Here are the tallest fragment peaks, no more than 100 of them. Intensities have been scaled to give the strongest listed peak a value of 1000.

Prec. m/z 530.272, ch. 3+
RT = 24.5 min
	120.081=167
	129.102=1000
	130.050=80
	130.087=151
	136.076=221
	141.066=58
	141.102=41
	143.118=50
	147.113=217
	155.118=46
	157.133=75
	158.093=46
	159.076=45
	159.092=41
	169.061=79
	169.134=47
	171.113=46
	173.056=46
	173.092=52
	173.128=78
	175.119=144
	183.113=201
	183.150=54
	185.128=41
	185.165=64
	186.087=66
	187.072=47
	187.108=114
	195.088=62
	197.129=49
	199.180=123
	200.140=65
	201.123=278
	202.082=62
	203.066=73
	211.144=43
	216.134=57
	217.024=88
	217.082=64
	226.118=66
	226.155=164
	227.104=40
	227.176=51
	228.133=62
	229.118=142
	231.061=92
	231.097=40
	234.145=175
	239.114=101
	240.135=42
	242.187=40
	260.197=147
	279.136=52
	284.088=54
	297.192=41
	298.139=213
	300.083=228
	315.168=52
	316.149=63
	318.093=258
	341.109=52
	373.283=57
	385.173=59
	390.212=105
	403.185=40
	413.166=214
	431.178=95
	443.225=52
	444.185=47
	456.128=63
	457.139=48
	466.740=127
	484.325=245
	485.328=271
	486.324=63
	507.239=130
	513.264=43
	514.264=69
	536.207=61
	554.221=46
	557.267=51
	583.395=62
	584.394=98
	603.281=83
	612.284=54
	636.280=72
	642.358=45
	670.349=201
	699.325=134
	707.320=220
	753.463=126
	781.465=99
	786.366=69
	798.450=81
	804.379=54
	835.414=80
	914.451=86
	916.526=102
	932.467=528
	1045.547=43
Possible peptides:
1. LDDSLIPKAESGESK | almost certain, 99%
Mods: none; Elemental formula: C67H113N17O27; Explained intensity: 41%; Backbone bonds with an ion: 10 of 14; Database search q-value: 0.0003; Measured neutral mass: 1587.794 Da; Cleavage: one end was not made by the enzyme; Order taken from the database: L1-D2, D3-S4, S11-E13
Identified fragments:
  129.102 y1-H2O
  130.087 y1-NH3
  147.113 y1
  173.092 y3-H2O++
  201.123 a2
  216.134 y2-H2O
  229.118 b2
  234.145 y2
  297.192 internal PKA
  300.083 internal DDS-H2O
  316.149 a3
  318.093 internal DDS
  403.185 y4-NH3
  413.166 b4-H2O
  431.178 b4
  466.740 y9++
  507.239 y5
  513.264 internal PKAES
  636.280 y6
  707.320 y7
  835.414 y8
  914.451 y9-H2O
  932.467 y9
  1045.547 y10

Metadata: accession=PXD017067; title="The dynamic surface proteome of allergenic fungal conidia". The peptides result from digestion with trypsin. The mass spectrometer used for acquisition was Q Exactive.